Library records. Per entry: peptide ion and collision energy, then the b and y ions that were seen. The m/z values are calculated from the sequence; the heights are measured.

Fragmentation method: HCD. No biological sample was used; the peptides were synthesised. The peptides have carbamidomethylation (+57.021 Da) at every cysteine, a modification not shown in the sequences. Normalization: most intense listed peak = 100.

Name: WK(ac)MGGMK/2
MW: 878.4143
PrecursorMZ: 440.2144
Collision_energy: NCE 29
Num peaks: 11
147.113 25 y1
278.153 6 y2
335.175 5 y3
347.175 1 y6^2+
357.192 19 b2
392.196 37 y4
488.233 1 b3
523.237 90 y5
602.276 5 b5
693.342 100 y6
733.316 2 b6

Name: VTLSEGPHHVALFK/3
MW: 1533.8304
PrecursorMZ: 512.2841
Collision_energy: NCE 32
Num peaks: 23
147.113 30 y1
201.123 46 b2
294.181 44 y2
357.719 2 y6^2+
407.265 11 y3
426.248 9 y7^2+
474.774 9 y8^2+
478.302 13 y4
479.741 2 b9^2+
503.285 44 y9^2+
529.275 1 b10^2+
567.806 16 y10^2+
577.371 8 y5
611.322 100 y11^2+
667.864 97 y12^2+
714.430 13 y6
718.388 58 y13^2+
851.489 3 y7
948.541 6 y8
958.474 3 b9
1005.563 9 y9
1134.605 3 y10
1221.637 7 y11

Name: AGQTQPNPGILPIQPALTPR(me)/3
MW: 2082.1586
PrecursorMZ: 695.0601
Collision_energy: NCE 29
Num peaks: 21
189.135 2 y1
257.124 3 b3
286.187 8 y2
334.708 15 y6^2+
358.172 4 b4
387.235 7 y3
486.231 12 b5
500.319 3 y4
503.806 18 y9^2+
560.348 4 y10^2+
571.356 8 y5
668.409 100 y6
697.326 8 b7
796.468 23 y7
799.475 4 y15^2+
851.401 11 b9
909.552 9 y8
964.485 26 b10
1006.604 51 y9
1077.569 22 b11
1119.688 4 y10

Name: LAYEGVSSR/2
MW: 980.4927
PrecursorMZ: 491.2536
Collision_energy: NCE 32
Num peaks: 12
175.119 6 y1
185.128 33 b2
262.151 3 y2
348.192 7 b3
349.183 17 y3
399.193 5 y7^2+
448.251 8 y4
477.234 1 b4
505.273 100 y5
634.315 60 y6
797.379 80 y7
868.416 32 y8

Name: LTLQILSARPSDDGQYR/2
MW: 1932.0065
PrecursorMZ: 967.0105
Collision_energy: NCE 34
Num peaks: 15
175.119 27 y1
215.139 16 b2
328.223 3 b3
456.282 17 b4
466.241 3 y3
523.262 100 y4
547.255 4 y9^2+
569.366 8 b5
638.289 49 y5
682.831 4 y12^2+
937.401 26 y8
996.620 12 b9
1295.732 32 b12
1410.759 47 b13
1595.839 3 b15

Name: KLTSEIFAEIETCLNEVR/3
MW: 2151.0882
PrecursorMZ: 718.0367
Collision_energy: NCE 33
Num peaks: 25
175.119 26 y1
242.186 2 b2
274.187 30 y2
343.234 2 b3
395.697 7 y6^2+
403.230 13 y3
410.234 2 b7^2+
445.753 7 b8^2+
446.221 6 y7^2+
510.274 6 b9^2+
517.273 47 y4
559.309 12 b5
630.357 51 y5
672.393 38 b6
681.861 2 b12^2+
790.388 60 y6
819.461 34 b7
890.498 36 b8
891.435 100 y7
1019.541 91 b9
1020.478 89 y8
1132.625 15 b10
1133.562 23 y9
1261.667 6 b11
1333.642 3 y11

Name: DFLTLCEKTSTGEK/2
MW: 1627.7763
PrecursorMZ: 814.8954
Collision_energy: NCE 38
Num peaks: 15
147.113 35 y1
263.103 100 b2
333.177 17 y3
376.187 14 b3
434.225 13 y4
477.234 16 b4
521.257 26 y5
576.782 10 y10^2+
622.304 33 y6
627.306 9 y11^2+
750.399 23 y7
879.442 21 y8
1039.472 46 y9
1152.557 18 y10
1253.604 16 y11

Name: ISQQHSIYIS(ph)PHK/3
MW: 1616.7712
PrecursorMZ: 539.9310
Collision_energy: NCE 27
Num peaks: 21
147.113 21 y1
201.123 16 b2
284.172 3 y2
341.169 6 b6^2+
381.224 12 y3
412.689 3 y6^2+
479.243 3 b8^2+
548.223 6 y4
581.276 5 y9^2+
594.299 3 b5
645.306 4 y10^2+
661.307 4 y5
681.331 7 b6
709.335 12 y11^2+
736.340 4 b12^2+
752.851 100 y12^2+
794.416 7 b7
824.370 14 y6
937.454 3 y7
957.479 5 b8
1024.486 6 y8

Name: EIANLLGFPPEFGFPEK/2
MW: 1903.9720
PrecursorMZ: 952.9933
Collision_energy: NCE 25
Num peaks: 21
147.113 1 y1
243.134 4 b2
314.171 2 b3
373.208 15 y3
428.214 11 b4
520.277 2 y4
524.261 10 y9^2+
541.298 25 b5
577.298 4 y5
654.382 10 b6
711.404 3 b7
724.366 4 y6
858.472 12 b8
950.462 4 y8
1047.515 100 y9
1194.583 13 y10
1251.604 50 y11
1364.688 23 y12
1477.773 3 y13
1532.778 1 b14
1591.816 1 y14

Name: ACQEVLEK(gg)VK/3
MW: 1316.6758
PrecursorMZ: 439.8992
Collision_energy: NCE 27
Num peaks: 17
147.113 9 y1
232.075 17 b2
246.181 15 y2
309.184 1 y4^2+
360.134 17 b3
365.727 12 y5^2+
488.319 51 y3
489.176 74 b4
543.811 1 y8^2+
588.245 47 b5
617.362 100 y4
623.827 3 y9^2+
701.329 6 b6
730.446 61 y5
829.514 6 y6
830.371 1 b7
958.557 3 y7

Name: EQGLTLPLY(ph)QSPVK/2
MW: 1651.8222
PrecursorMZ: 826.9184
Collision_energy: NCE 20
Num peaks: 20
147.113 1 y1
258.108 5 b2
315.130 2 b3
343.234 3 y3
428.214 5 b4
430.266 2 y4
506.249 3 y8^2+
529.262 6 b5
558.325 2 y5
562.791 1 y9^2+
613.315 2 y10^2+
642.346 20 b6
698.368 7 y12^2+
762.397 1 y13^2+
801.354 4 y6
1011.491 100 y8
1124.575 23 y9
1225.623 24 y10
1338.707 1 y11
1395.728 6 y12

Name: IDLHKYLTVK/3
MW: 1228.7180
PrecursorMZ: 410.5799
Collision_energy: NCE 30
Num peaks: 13
147.113 66 y1
229.118 17 b2
246.181 22 y2
347.229 21 y3
444.769 100 y7^2+
460.313 13 y4
501.311 31 y8^2+
542.313 3 b9^2+
558.824 92 y9^2+
623.376 51 y5
751.471 52 y6
770.420 9 b6
888.530 17 y7

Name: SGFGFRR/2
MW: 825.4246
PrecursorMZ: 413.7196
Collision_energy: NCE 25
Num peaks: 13
145.061 42 b2
175.119 100 y1
268.159 19 y4^2+
292.129 25 b3
331.220 6 y2
341.693 77 y5^2+
349.151 10 b4
370.204 62 y6^2+
478.288 8 y3
535.310 46 y4
652.320 71 b6
682.378 10 y5
739.400 2 y6